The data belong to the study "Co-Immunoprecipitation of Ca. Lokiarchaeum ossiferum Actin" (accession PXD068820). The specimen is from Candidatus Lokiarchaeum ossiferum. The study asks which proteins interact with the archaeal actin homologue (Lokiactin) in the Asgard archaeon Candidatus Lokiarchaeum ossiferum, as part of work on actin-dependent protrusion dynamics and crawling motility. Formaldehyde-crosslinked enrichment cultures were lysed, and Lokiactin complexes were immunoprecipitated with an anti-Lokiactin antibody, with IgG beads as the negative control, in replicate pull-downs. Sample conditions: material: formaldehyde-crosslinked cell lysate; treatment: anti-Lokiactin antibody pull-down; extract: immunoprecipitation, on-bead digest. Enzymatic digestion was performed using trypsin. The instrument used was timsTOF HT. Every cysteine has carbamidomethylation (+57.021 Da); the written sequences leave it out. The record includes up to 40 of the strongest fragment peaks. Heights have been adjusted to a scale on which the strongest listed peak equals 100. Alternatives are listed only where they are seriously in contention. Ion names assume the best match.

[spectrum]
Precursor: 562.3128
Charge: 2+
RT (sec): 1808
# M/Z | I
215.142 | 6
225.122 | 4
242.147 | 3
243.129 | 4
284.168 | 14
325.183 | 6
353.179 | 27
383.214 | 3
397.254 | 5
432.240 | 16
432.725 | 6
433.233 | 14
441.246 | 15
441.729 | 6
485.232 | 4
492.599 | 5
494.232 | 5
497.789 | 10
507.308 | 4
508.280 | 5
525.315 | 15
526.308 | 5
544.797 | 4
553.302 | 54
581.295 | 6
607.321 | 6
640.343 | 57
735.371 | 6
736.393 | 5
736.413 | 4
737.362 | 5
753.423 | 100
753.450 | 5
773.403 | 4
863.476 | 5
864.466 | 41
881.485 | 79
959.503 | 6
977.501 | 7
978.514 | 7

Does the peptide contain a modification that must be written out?
No, nothing to report.

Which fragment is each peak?
y_2 (284.17); y_3 (397.25); y_4 (525.32); y_5 (640.34); y_6 (753.42); y_7 (881.49); y_7^2+ (441.25); y_8^2+ (497.79); b_2 (243.13); b_8 (977.50); y_4-NH3 (508.28); y_6-NH3 (736.39); y_7-H2O (863.48); y_7-NH3 (864.47); y_7-H2O^2+ (432.24); y_7-NH3^2+ (432.73); b_2-H2O (225.12); b_3-H2O (353.18); b_5-H2O (581.30); b_8-H2O (959.50); a_2 (215.14); precursor-H2O^2+ (553.30); int IQ (242.15); int QLDQ (485.23); int DQLH (494.23)

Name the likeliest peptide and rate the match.
EIQLDQLHK
Estimated confidence: very strong

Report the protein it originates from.
Butyrate:acetyl-CoA coenzyme A-transferase (NEF87_002049, A0ABY6HTJ0), residues 20 to 28.

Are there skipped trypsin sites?
The peptide contains none.

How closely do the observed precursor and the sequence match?
The calculated value is m/z 562.3089, and the resulting error is +6.9 ppm.

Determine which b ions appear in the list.
b2 and b8.